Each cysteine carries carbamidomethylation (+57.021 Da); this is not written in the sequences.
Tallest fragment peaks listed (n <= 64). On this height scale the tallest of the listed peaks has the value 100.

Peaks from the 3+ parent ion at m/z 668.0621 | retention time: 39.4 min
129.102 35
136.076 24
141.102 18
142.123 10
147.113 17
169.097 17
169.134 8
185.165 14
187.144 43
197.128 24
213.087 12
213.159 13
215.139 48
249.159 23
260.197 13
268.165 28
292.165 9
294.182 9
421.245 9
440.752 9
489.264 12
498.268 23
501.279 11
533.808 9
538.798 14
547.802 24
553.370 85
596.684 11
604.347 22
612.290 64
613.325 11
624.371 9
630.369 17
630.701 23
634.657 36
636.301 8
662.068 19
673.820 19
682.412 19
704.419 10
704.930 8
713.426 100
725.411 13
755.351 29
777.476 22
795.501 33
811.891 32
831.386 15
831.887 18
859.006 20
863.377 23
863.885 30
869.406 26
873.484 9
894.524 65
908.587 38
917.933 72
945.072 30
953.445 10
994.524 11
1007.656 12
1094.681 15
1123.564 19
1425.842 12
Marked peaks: 713.43 y13^2, 553.37 y5, 894.52 y16^2, 215.14 b2, 187.14 a2, 908.59 y8, 129.10 y1-H2O, 795.50 y7, 268.17 b3-H2O, 136.08 imm Y, 547.80 b10^2, 197.13 b2-H2O, 630.70 y17^3 iso1, 498.27 b9^2, 777.48 y14^2, 604.35 b11^2, 859.01 y15^2, 682.41 y6, 147.11 y1, 630.37 y17^3, 1094.68 y10, 538.80 b10-H2O^2, 185.17 int. VI-CO, 260.20 y2, 725.41 b13^2, 213.16 int. VI, 1425.84 y13, 489.26 b9-H2O^2, 1007.66 y9, 596.68 y16^3, 704.42 y13-H2O^2, 292.17 int. YK, 294.18 int. PPV
Peptide candidates:
1. ITAYKPPHSVILEPPVLK - 0.99
Modified residues: none; Backbone bonds with an ion: 13 of 17; Precursor neutral mass: 2001.164 Da; Residues whose order the peaks leave open: P6-H8, P14-V16

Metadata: Sample conditions: run type: standard. The technique used to fragment the peptides was HCD. Source: synthetic peptides.